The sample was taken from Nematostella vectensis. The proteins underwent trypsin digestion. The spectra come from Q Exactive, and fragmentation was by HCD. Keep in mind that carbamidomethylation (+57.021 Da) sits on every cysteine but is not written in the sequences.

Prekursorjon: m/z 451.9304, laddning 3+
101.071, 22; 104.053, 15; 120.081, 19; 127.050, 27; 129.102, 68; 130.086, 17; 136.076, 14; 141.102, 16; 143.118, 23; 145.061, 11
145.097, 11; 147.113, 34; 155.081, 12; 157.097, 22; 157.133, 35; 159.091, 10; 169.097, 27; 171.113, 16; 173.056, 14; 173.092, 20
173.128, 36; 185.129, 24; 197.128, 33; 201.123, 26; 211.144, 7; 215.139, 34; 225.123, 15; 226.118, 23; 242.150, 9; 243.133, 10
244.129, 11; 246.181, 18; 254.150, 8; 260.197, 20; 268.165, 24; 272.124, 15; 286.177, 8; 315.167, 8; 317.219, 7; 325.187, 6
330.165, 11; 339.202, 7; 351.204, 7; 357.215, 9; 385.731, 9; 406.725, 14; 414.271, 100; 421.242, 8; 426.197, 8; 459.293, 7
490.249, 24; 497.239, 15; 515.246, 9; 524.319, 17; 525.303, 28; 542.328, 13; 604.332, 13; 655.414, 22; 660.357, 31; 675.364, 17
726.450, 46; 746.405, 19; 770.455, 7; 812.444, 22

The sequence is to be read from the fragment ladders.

A neutral mass of 1352.769 Da follows from the precursor at m/z 451.9304 with charge 3+.

Reading from the C-terminal end, the y series starts at water plus a proton (19.018):
y1 147.113: +128.095 = K
y2 246.181: +99.068 = V
y3 317.219: +71.038 = A
y4 414.271: +97.052 = P
y5 542.328: +128.057 = Q
y6 655.414: +113.086 = L/I
y7 726.450: +71.036 = A
Interval from the last y ion to the full peptide (MH+): 627.33 = an unresolved gap

Take a proton (1.007) as the start and read the b series from the N-terminus:
b2 173.056: +172.049 = a gap that fits D + G (order open)
b3 272.124: +99.068 = V
b? 515.246: +243.122 = a gap that fits D + K, or R + S (order open)
b? 812.444: +297.198 = an unresolved gap

The complement of y 726.450 lies 113.09 from b 515.246: L/I

So far the sequence reads {172.049}V{243.122}LALQPAVK, with masses in place of the unread parts. I and L are not distinguished.

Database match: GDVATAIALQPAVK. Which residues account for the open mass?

172.049: GD, 172.048 by calculation
243.122: ATA, 243.122 by calculation
The peptide's calculated mass is 1352.766 Da.

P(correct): 99%
Fragment assignments:
  414.271 y4
  129.102 y1-H2O
  726.450 y7
  147.113 y1
  525.303 y5-NH3
  268.165 int. PAV
  101.071 imm Q
  812.444 b9
  655.414 y6
  246.181 y2
  130.086 y1-NH3
  272.124 b3
  497.239 b6-H2O
  173.056 b2
  542.328 y5
  145.061 a2
  244.129 a3
  515.246 b6
  357.215 int. ATAI
  426.197 b5-H2O
  286.177 int. TAI
  339.202 int. LQP
  317.219 y3